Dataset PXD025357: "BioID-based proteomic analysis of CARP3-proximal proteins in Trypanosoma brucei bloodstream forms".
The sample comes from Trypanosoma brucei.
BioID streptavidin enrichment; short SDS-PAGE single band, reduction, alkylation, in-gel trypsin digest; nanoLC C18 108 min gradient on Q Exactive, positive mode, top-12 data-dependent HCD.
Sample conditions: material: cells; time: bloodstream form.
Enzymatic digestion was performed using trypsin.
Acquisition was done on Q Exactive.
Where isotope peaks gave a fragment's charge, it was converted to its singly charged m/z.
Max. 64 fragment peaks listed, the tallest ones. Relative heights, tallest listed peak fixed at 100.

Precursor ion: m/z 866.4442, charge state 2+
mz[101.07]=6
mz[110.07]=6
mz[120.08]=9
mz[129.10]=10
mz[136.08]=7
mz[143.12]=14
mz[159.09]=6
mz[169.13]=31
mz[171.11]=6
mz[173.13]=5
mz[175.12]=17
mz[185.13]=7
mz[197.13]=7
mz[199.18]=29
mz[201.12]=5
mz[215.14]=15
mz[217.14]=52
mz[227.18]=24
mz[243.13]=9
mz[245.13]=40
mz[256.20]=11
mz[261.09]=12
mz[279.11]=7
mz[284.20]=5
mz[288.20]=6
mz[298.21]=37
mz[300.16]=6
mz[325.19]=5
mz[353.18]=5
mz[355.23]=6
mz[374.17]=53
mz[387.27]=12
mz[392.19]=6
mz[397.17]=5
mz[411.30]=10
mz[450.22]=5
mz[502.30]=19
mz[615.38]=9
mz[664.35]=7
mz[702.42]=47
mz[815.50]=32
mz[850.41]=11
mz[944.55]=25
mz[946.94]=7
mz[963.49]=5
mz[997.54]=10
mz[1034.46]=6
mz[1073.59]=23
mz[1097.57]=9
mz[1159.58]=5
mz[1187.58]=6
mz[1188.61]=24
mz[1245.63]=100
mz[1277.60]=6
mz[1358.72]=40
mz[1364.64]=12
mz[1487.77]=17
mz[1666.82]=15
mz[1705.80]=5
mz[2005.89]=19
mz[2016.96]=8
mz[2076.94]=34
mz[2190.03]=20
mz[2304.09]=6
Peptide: LMELGDEELSIDVLR, probability 99%
PTMs: none; Monoisotopic mass: 1730.8761 Da; Precursor error: -1.3 ppm; Bond coverage: 13 of 14; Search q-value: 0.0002; Protein: GTPase activating protein, putative (Tb10.6k15.2930, Q38AJ6); Residues: 458-472; Organism: Trypanosoma brucei; Observed mass: 1730.874 Da
What each peak is:
y1: 175.12
y2: 288.20
y3: 387.27
y4: 502.30
y5: 615.38
y6: 702.42
y7: 815.50
y8: 944.55
y9: 1073.59
y10: 1188.61
y11: 1245.63
y12: 1358.72
y13: 1487.77
b2: 245.13
b3: 374.17
a2: 217.14
internal LG-CO: 143.12
internal LG: 171.11
internal LS-CO: 173.13
internal LS: 201.12
internal EL-CO: 215.14
internal EL: 243.13
internal ME: 261.09
internal ELG: 300.16